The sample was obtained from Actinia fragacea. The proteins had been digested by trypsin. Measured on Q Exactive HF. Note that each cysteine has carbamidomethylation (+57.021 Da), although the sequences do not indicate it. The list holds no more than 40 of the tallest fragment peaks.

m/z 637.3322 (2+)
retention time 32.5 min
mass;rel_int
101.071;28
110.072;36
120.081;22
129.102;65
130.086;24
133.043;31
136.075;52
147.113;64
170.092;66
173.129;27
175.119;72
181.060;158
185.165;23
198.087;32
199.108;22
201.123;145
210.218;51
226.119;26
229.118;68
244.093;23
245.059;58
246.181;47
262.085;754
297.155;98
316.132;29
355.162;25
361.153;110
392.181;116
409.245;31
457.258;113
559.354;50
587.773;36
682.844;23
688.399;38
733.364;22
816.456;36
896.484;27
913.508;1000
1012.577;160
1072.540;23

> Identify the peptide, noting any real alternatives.
- NM(ox)VPQEATVLR: 99%

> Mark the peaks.
175.119 = y(1), 559.354 = y(5), 688.399 = y(6), 816.456 = y(7), 913.508 = y(8), 457.258 = y(8)++, 1012.577 = y(9), 262.085 = b(2), 361.153 = b(3), 896.484 = y(8)-NH3, 198.087 = b(2)-CH4SO, 245.059 = b(2)-NH3, 297.155 = b(3)-CH4SO, 173.129 = internal TV-CO, 201.123 = internal TV, 226.119 = internal PQ, 355.162 = internal PQE, 101.071 = Imm-Q

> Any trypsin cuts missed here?
Zero missed sites.